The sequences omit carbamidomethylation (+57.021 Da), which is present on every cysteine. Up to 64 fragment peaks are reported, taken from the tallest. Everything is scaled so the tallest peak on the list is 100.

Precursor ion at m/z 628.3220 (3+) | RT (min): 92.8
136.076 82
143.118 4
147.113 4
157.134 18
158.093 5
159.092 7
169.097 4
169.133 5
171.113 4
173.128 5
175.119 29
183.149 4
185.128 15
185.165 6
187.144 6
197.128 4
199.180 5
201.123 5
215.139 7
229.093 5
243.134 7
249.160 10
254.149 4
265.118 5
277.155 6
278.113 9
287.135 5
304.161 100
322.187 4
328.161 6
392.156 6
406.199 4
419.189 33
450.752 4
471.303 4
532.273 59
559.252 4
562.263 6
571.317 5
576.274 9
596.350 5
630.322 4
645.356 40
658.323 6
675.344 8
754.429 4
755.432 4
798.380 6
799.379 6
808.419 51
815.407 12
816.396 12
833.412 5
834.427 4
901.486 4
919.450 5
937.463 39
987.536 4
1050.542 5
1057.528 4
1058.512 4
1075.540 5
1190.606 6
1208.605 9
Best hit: LAYNNVGTIEYLLDER
Confidence in the match: very high
Cleavages seen: 11 of 15 | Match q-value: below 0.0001 | Observed mass: 1881.944 Da | Order not fixed by the main ion series: L1-A2, Y3-N5, G7-T8
Peak identities: [(136.076, "imm Y"), (157.134, "a2"), (158.093, "y1-NH3"), (175.119, "y1"), (185.128, "b2"), (187.144, "int. TI-CO"), (197.128, "int. TI-H2O"), (215.139, "int. TI"), (229.093, "int. NN"), (243.134, "int. IE"), (249.160, "int. YL-CO"), (277.155, "int. YL"), (278.113, "int. YN"), (287.135, "y2-NH3"), (304.161, "y2"), (328.161, "int. NNV"), (392.156, "int. YNN"), (406.199, "int. IEY"), (419.189, "y3"), (532.273, "y4"), (559.252, "b5-NH3"), (576.274, "b5"), (645.356, "y5"), (658.323, "b6-NH3"), (675.344, "b6"), (808.419, "y6"), (815.407, "b8-H2O"), (833.412, "b8"), (919.450, "y7-H2O"), (937.463, "y7"), (1050.542, "y8"), (1057.528, "b10-H2O"), (1058.512, "b10-NH3"), (1075.540, "b10"), (1190.606, "y10-H2O"), (1208.605, "y10")]

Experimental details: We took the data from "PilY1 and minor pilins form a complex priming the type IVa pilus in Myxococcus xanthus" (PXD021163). Sample from Myxococcus xanthus DK 1622. Experimental condition: strain: DK1622 derivative. The protein sample was treated with trypsin for digestion. Acquisition instrument: Q Exactive.